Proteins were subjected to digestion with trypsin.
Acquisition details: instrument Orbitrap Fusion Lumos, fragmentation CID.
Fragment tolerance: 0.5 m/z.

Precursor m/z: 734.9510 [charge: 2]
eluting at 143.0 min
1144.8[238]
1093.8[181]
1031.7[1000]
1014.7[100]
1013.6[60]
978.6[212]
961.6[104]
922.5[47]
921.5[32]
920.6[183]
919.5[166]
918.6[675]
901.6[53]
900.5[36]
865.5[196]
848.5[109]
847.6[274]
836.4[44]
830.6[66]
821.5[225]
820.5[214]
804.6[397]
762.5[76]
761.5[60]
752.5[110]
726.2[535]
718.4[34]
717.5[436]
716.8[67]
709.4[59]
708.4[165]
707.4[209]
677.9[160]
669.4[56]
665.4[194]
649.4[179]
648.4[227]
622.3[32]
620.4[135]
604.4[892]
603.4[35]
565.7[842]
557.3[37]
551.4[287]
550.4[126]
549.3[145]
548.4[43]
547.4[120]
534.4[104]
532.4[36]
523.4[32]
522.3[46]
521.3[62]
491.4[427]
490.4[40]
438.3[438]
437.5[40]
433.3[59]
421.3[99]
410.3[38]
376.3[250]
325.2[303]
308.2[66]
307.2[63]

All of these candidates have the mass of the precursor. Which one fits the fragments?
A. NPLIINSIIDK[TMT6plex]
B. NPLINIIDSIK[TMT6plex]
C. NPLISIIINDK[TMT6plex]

Best fit: A
Totals of matched b and y ions: 17 for A, 9 for B and 10 for C.

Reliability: very high
Ion assignments: 307.2 [b3-18], 308.2 [b3-17], 325.2 [b3], 376.3 [y1], 410.3 [a4], 421.3 [b4-17], 438.3 [b4], 491.4 [y2], 534.4 [b5-17], 551.4 [b5], 604.4 [y3], 620.4 [y9-18^2+], 648.4 [b6-17], 665.4 [b6], 677.9 [y10^2+], 717.5 [y4], 718.4 [y4 isotope], 726.2 [precursor-18^2+], 752.5 [b7], 804.6 [y5], 847.6 [b8-18], 865.5 [b8], 900.5 [y6-18], 901.6 [y6-17], 918.6 [y6], 919.5 [y6 isotope], 961.6 [b9-17], 978.6 [b9], 1013.6 [y7-18], 1014.7 [y7-17], 1031.7 [y7], 1093.8 [b10], 1144.8 [y8]